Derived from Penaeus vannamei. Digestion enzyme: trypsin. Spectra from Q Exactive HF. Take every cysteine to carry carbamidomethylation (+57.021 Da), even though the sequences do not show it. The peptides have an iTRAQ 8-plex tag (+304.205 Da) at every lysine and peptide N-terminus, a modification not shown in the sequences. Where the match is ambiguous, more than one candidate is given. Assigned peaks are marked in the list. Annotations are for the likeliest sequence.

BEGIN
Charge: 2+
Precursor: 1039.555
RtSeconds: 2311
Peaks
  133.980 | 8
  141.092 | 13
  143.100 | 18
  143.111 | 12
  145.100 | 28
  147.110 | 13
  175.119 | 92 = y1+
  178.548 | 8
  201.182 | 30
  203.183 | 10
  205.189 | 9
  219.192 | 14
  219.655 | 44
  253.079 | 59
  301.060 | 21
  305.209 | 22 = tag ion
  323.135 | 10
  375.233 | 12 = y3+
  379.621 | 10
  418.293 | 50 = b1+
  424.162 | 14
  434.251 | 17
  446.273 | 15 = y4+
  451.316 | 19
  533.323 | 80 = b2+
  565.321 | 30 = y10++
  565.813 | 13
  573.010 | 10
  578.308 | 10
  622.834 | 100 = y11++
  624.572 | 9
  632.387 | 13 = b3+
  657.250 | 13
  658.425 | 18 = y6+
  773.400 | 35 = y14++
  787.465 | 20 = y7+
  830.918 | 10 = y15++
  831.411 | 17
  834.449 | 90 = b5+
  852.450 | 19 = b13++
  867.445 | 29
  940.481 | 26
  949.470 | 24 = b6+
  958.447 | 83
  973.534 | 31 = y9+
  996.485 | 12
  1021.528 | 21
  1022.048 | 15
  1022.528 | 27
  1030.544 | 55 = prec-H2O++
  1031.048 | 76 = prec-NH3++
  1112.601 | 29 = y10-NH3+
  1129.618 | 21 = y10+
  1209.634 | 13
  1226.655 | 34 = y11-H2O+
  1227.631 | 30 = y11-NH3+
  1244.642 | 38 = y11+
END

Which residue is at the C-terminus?
Arginine, symbol R.

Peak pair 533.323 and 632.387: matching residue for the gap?
That is a gap of 99.064, so it matches valine (V) (residue mass 99.068).

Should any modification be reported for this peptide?
Yes, deamidation on N5 and deamidation on N6.

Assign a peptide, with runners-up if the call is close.
IDVSN[+0.9840]N[+0.9840]RGEEVLATVR
ID confidence: 99%

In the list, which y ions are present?
y1, y3, y4, y6, y7, y9, y10, y11, y14 and y15.

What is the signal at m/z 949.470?
m/z 949.470 is identified as b6+, representing the first 6 residues (IDVSNN), charge 1+.

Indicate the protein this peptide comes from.
Hemocyanin (C7M84_016210, A0A3R7Q123), residues 486 to 501 (shared; other genes: 2).